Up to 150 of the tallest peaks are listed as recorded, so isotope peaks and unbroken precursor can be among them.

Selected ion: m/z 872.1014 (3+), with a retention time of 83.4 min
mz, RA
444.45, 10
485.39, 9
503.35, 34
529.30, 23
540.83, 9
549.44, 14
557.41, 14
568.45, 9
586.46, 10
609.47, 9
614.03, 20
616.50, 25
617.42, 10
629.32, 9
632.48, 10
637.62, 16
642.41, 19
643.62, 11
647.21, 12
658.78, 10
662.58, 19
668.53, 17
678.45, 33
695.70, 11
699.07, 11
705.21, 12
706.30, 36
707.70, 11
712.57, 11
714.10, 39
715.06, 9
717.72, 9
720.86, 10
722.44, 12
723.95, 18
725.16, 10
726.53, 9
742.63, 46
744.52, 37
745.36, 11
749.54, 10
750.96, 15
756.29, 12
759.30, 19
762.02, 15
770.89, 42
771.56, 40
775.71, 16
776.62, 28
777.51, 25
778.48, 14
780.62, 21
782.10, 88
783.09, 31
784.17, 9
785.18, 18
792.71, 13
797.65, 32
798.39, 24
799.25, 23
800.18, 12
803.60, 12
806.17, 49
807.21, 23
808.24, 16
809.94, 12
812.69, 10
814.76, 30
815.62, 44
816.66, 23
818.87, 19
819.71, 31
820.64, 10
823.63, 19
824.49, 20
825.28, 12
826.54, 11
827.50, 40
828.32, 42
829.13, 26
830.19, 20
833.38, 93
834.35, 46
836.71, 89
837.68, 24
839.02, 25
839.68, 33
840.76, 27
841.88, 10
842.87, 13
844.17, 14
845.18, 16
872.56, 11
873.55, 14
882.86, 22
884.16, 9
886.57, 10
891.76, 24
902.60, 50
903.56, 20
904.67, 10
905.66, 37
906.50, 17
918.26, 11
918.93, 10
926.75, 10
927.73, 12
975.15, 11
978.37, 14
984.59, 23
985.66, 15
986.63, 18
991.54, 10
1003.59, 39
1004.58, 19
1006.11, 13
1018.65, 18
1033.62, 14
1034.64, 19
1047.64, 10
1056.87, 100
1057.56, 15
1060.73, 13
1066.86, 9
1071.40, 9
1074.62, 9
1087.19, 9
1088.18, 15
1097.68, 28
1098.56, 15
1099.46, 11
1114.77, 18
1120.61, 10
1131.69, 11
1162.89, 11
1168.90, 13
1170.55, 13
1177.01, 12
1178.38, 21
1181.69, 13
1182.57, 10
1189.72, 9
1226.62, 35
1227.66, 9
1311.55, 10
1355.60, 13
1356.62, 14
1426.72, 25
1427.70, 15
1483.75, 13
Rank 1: (+27.99)-ELEELGERLEEAGGATSAQIELNK [80%]
Neutral mass: 2613.282 Da
Peak labels:
503.35  y4
616.50  y5 +I
744.52  y6 +Q
815.62  y7 +A
902.60  y8 +S
1003.59  y9 +T
1074.62  y10 +A
1131.69  y11 +G
782.10  y22+++
529.30  b4
642.41  b5 +L
828.32  b7 +GE
984.59  b8 +R
1097.68  b9 +L
549.44  b9++
1226.62  b10 +E
614.03  b10++
1355.60  b11 +E
678.45  b11++
1426.72  b12 +A
714.10  b12++
1483.75  b13 +G
742.63  b13++
770.89  b14++ +G
1056.87  b20++
617.42  y5 M+1
745.36  y6 M+1
816.66  y7 M+1
829.13  b7 M+1
903.56  y8 M+1
985.66  b8 M+1
1004.58  y9 M+1
1098.56  b9 M+1
1227.66  b10 M+1
1427.70  b12 M+1

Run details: Source species: Drosophila melanogaster. Sample conditions: material: brain (adult neurons); genotype: elavGS-driven polyPR (90-100 repeats) with GSTAP tag; treatment: bait: polyPR; extract: tandem affinity purification (GSTAP). Digestion of the proteins employed trypsin. Measured on LTQ Orbitrap Velos (CID). MS2 resolution: low (0.5 m/z tolerance).